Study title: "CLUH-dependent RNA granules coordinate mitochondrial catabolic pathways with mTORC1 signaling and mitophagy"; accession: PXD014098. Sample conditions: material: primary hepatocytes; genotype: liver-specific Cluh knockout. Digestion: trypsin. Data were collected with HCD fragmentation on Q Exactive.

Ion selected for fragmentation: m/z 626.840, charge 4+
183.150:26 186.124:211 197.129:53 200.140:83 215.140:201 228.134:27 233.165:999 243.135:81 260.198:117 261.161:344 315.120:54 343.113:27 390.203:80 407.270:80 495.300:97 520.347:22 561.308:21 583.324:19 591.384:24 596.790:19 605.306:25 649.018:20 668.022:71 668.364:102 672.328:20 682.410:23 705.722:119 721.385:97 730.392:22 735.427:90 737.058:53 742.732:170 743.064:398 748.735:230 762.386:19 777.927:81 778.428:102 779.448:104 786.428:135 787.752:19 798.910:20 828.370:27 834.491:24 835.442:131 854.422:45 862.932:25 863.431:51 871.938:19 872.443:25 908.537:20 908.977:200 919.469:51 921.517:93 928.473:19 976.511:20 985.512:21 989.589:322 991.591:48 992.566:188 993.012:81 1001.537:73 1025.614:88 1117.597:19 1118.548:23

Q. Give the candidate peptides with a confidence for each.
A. FLEIGKFDLSNNHPLGMAIFLK
Est. probability: 99%

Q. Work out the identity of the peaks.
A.
- 260.20: y2
- 407.27: y3
- 520.35: y4
- 591.38: y5
- 779.45: y7
- 989.59: y9
- 495.30: y9^2+
- 721.39: y13^2+
- 777.93: y14^2+
- 835.44: y15^2+
- 908.98: y16^2+
- 649.02: y17^3+
- 1001.54: y18^2+
- 668.02: y18^3+
- 705.72: y19^3+
- 748.74: y20^3+
- 786.43: y21^3+
- 261.16: b2
- 390.20: b3
- 993.01: b18^2+
- 233.17: a2
- 186.12: int(GK)
- 215.14: int(LE-28)
- 243.14: int(LE)
- 583.32: int(PLGMAI)
- 778.43: y14^2+ isotope

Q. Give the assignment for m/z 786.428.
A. Assignment for m/z 786.428: y21^3+, i.e. the last 21 residues (LEIGKFDLSNNHPLGMAIFLK), charge 3+.

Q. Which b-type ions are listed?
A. b2, b3 and b18.

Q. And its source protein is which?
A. Fatty acid synthase (Fasn, P19096), residues 1759 to 1780.